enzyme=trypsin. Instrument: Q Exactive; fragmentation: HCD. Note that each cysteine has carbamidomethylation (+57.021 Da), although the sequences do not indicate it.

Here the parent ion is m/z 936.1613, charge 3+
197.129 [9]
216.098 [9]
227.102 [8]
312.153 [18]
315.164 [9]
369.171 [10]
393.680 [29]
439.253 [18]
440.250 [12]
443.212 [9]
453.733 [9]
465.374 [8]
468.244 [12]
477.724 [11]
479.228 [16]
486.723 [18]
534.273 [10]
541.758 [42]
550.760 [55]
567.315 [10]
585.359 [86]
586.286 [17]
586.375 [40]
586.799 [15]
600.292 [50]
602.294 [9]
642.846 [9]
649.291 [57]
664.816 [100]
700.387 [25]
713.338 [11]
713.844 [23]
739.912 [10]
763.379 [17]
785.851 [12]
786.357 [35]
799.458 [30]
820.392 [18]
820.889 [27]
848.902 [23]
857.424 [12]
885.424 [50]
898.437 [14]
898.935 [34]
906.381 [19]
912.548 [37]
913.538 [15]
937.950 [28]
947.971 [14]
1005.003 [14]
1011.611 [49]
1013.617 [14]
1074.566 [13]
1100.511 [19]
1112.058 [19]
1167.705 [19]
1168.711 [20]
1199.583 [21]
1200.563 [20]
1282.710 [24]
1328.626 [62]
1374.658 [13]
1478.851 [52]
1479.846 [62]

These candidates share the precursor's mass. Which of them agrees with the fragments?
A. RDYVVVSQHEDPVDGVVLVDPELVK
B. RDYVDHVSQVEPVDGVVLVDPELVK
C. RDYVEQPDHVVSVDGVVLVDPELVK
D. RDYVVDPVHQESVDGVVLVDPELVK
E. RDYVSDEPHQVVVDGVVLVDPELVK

The peptide is RDYVDHVSQVEPVDGVVLVDPELVK (B). Ion types: b and y; matched: 17 for A, 27 for B, 13 for C, 13 for D and 13 for E.

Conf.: 99%
Peak assignments:
664.816: b11++
585.359: y5
1328.626: b11
1479.846: y14 13C
649.291: b5
550.760: b9++
1478.851: y14
885.424: b7
600.292: b10++
1011.611: y9
541.758: b9-H2O++
912.548: y8
786.357: b6
799.458: y7
393.680: b6++
820.889: b14++ 13C
700.387: y6
1282.710: y12
848.902: b15++
1199.583: b10
1168.711: y11 13C
1167.705: y11
1100.511: b9
439.253: int(PELV)
486.723: b8++
312.153: int(PVD)
820.392: b14++
898.437: b16++
947.971: b17++
468.244: int(PVDGV)
857.424: a7
713.338: b12++
477.724: b8-H2O++
534.273: b4
567.315: int(PVDGVV)
739.912: y14++
443.212: b7++
216.098: int(SQ)
197.129: int(PV)
315.164: int(VSQ)
227.102: int(EP)